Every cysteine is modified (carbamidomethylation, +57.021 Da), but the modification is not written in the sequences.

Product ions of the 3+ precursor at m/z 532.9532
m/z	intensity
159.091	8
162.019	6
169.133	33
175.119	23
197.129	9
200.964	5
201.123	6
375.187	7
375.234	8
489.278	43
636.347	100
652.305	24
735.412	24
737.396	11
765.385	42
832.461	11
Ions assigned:
175.12 → y1 +R
375.23 → y3 +TV
489.28 → y4 +N
636.35 → y5 +F
735.41 → y6 +V
832.46 → y7 +P
652.31 → b7
765.39 → b8 +L
737.40 → a8
169.13 → int(PV-28)
197.13 → int(PV)
201.12 → int(TV)
Best candidate: GGTEHLGLPVFNTVR
How sure: very strong
Molecular formula: C71H113N21O21
Calculated monoisotopic mass: 1595.8420 Da
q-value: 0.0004
Neutral mass: 1595.838 Da

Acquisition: Proteolytic enzyme: trypsin. Tandem mass spectra were obtained on Q Exactive.